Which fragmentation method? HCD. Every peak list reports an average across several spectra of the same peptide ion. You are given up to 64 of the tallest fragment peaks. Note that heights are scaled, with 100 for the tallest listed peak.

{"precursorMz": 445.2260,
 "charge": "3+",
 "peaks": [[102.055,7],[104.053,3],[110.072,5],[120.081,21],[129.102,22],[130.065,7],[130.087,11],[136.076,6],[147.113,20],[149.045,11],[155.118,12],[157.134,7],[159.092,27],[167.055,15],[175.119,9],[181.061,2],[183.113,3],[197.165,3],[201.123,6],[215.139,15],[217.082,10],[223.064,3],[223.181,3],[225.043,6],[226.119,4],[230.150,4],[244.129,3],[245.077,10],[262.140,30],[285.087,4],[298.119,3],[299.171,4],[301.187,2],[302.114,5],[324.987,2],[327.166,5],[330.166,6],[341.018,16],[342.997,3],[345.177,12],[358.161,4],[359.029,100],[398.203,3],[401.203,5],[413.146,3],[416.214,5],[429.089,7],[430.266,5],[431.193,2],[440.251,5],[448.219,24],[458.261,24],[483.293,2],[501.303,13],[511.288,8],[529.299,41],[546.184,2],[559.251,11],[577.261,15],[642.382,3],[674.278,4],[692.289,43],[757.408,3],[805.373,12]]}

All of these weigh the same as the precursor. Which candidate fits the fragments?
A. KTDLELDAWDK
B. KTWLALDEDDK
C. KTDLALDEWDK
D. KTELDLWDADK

The answer is C, KTDLALDEWDK.

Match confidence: very strong
Matched peaks: immonium E (102.055) | y(1)-H2O (129.102) | y(1)-NH3 (130.087) | y(1) (147.113) | immonium W (159.092) | internal TD (217.082) | b(2) (230.150) | y(2)-H2O (244.129) | internal DE (245.077) | y(2) (262.140) | internal WD (302.114) | b(3)-H2O (327.166) | internal TDL (330.166) | b(3) (345.177) | internal LDE (358.161) | internal TDLA (401.203) | a(4) (430.266) | y(3)-NH3 (431.193) | b(4)-H2O (440.251) | y(3) (448.219) | b(4) (458.261) | a(5) (501.303) | b(5)-H2O (511.288) | b(5) (529.299) | internal DEWD (546.184) | y(4)-H2O (559.251) | y(4) (577.261) | b(6) (642.382) | y(5)-H2O (674.278) | y(5) (692.289) | b(7) (757.408) | y(6) (805.373)